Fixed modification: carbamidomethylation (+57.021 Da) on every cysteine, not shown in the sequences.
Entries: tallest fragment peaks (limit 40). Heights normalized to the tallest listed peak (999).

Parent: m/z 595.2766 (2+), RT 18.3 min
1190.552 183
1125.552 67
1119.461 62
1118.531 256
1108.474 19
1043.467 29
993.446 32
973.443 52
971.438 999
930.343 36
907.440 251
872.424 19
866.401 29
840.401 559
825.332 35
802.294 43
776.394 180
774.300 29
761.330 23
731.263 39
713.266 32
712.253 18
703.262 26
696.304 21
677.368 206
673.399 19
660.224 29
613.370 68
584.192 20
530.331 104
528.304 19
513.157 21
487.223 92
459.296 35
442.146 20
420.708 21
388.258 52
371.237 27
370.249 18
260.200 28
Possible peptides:
  AFMM(+31.99)M(+15.99)AAQIK 90%
Formula: C50H84N12O15S3 | Theoretical neutral mass: 1188.5341 Da | Cleavages seen: 8 of 9 | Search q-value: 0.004
Fragment matches:
| m/z | ion |
|---|---|
| 260.200 | y2 |
| 370.249 | y3-H2O |
| 371.237 | y3-NH3 |
| 388.258 | y3 |
| 420.708 | y7^2 |
| 442.146 | int(FMM(+31.99)) |
| 459.296 | y4 |
| 513.157 | int(MM(+31.99)M(+15.99)A) |
| 530.331 | y5 |
| 613.370 | y6-CH4SO |
| 660.224 | b5 |
| 677.368 | y6 |
| 703.262 | a6 |
| 731.263 | b6 |
| 774.300 | a7 |
| 802.294 | b7 |
| 840.401 | y7 |
| 907.440 | y8-CH4SO |
| 930.343 | b8 |
| 971.438 | y8 |
| 1118.531 | y9 |

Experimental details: Sample from Phytophthora nicotianae. Experimental condition: material: zoospore flagella membrane fraction; time: zoospore stage; medium: V8 liquid medium, then 2% water agar for 7 days, zoospores released in water; extract: membrane-enriched (Mem-PER), SDS-PAGE gel band in-gel tryptic digest. The proteins were cleaved with trypsin. MS instrument: timsTOF Pro.